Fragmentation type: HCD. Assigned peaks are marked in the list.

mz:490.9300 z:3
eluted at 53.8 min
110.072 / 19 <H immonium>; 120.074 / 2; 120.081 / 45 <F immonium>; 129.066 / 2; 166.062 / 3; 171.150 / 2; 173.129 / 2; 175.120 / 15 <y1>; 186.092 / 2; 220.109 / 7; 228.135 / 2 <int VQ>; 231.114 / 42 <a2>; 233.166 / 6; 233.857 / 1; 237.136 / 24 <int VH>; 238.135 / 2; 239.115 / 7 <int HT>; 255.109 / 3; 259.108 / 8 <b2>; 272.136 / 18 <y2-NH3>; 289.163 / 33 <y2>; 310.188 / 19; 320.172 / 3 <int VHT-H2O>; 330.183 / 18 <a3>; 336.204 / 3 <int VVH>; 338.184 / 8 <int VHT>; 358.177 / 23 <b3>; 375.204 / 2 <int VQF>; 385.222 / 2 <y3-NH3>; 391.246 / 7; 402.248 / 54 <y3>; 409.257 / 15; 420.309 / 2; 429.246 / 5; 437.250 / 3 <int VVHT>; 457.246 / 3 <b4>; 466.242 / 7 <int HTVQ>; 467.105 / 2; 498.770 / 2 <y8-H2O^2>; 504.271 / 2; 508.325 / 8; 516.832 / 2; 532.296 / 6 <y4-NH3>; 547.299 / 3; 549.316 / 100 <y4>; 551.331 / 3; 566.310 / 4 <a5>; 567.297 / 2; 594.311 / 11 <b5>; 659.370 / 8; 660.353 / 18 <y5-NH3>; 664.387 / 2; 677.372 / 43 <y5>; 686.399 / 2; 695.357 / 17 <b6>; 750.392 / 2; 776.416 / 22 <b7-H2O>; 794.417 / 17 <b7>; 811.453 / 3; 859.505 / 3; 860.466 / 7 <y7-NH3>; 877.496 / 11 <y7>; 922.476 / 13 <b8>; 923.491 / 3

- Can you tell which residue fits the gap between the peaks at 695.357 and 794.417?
  The separation is 99.060, consistent with valine (V) at residue mass 99.068.

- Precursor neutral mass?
  (m/z − 1.00728) × 3 = 1469.768 Da.

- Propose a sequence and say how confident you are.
  1. (pyro)-QFVVHTVQFLNR | 90%

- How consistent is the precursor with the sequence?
  The theoretical value, m/z 490.9333, yields a relative error of -6.6 ppm.

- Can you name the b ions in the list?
  b2, b3, b4, b5, b6, b7 and b8.

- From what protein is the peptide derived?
  WASH complex subunit 3 (WASHC3, Q9Y3C0), residues 32 to 43.